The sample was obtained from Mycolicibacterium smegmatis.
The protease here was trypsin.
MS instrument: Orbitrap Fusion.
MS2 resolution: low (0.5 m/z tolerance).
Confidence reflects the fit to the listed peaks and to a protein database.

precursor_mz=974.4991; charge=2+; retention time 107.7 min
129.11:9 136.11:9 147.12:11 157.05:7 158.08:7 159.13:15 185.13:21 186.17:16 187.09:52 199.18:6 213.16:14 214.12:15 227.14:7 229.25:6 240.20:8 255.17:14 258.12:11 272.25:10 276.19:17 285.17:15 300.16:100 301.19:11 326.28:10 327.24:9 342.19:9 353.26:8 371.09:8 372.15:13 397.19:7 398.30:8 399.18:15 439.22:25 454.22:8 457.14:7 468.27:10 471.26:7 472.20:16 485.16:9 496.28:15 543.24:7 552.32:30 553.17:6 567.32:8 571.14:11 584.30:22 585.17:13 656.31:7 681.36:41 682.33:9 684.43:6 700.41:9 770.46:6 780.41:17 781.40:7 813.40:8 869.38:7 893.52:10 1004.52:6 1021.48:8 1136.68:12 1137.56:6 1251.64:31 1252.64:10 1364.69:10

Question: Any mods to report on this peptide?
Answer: No reportable modification.

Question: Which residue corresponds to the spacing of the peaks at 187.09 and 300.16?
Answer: It works out to 113.07, which fits leucine or isoleucine (L/I) (residue mass 113.08).

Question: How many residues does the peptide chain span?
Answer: It contains 17 residues.

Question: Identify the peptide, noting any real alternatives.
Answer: DALVNAIDDQLVELYEK
ID confidence: 0.99

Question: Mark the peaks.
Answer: 300.16 b3, 187.09 b2, 681.36 y5, 1251.64 y10, 552.32 y4, 439.22 y3, 584.30 b6, 276.19 y2, 780.41 y6, 496.28 b5-NH3, 159.13 a2, 399.18 b4, 1136.68 y9, 258.12 y2-H2O, 147.12 y1, 1364.69 y11, 893.52 y7, 1252.64 y10 13C, 272.25 a3, 129.11 y1-H2O, 682.33 y5 13C, 136.11 immonium Y, 1021.48 y8, 567.32 b6-NH3, 781.40 y6 13C, 1137.56 y9 13C, 1004.52 y8-NH3, 553.17 y4 13C

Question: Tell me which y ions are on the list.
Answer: y1, y2, y3, y4, y5, y6, y7, y8, y9, y10 and y11.

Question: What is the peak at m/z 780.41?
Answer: Ion y6 is the peak at m/z 780.41: the last 6 residues (VELYEK), charge 1+.